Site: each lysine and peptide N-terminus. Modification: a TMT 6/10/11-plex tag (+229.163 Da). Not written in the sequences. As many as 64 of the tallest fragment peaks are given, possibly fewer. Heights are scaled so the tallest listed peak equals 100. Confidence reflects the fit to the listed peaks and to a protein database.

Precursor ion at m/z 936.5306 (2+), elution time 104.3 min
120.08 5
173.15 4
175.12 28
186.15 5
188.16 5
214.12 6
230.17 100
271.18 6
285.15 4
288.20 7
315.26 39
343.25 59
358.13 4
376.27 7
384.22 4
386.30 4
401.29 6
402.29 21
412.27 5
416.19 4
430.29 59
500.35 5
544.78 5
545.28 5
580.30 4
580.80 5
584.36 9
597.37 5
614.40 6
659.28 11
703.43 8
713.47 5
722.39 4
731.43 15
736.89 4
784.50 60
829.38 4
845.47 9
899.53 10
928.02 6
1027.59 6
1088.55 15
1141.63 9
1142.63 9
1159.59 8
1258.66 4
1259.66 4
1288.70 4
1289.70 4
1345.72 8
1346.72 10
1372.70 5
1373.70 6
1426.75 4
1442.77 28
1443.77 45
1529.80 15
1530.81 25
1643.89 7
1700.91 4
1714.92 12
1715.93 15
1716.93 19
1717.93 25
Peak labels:
y1 +R: 175.12
y2 +L: 288.20
y3 +I: 401.29
y4 +V: 500.35
y5 +N: 614.40
y6 +V: 713.47
y7 +A: 784.50
y8 +D: 899.53
y9 +Q: 1027.59
y10 +N: 1141.63
y11 +F: 1288.70
y12 +G: 1345.72
y13 +P: 1442.77
y14 +S: 1529.80
b1 +L: 343.25
b2 +S: 430.29
b4 +PG: 584.36
b5 +F: 731.43
b6 +N: 845.47
b8 +QD: 1088.55
b9 +A: 1159.59
b10 +V: 1258.66
b11 +N: 1372.70
y2-17: 271.18
y5-17: 597.37
b2-18: 412.27
a1: 315.26
a2: 402.29
a5: 703.43
precursor-17^2: 928.02
internal-VN: 214.12
internal-AVN: 285.15
internal-NQD: 358.13
internal-AVNV: 384.22
internal-PGFN: 416.19
internal-PGFNQD: 659.28
immonium F: 120.08
intact tag: 230.17
y10 M+1: 1142.63
b10 M+1: 1259.66
y11 M+1: 1289.70
y12 M+1: 1346.72
b11 M+1: 1373.70
y13 M+1: 1443.77
y14 M+1: 1530.81
Proposed sequence: LSPGFNQDAVNVILR
Certainty: secure, 99%
Competing matches: nothing close
Modified residues: only the fixed ones
Cleavages seen: 14 of 14
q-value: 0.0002
Organism: Drosophila melanogaster
Observed mass: 1871.047 Da
Order not shown by the fragments: none

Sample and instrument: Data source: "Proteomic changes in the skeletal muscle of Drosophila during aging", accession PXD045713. Species sampled: Drosophila melanogaster. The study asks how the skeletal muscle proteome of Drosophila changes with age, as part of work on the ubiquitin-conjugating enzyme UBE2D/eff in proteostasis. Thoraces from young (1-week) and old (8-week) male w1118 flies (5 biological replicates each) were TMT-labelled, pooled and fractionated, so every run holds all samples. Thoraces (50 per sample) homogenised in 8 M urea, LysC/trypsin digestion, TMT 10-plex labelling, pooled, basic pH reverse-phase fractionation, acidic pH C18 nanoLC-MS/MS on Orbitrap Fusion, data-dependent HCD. Sample conditions: run type: fraction series; strain: w1118; material: thorax (skeletal muscle), male; mixed conditions: age 1 week and 8 weeks; fraction: 1. Proteins were subjected to digestion with trypsin. Recorded with HCD fragmentation (instrument: Orbitrap Fusion).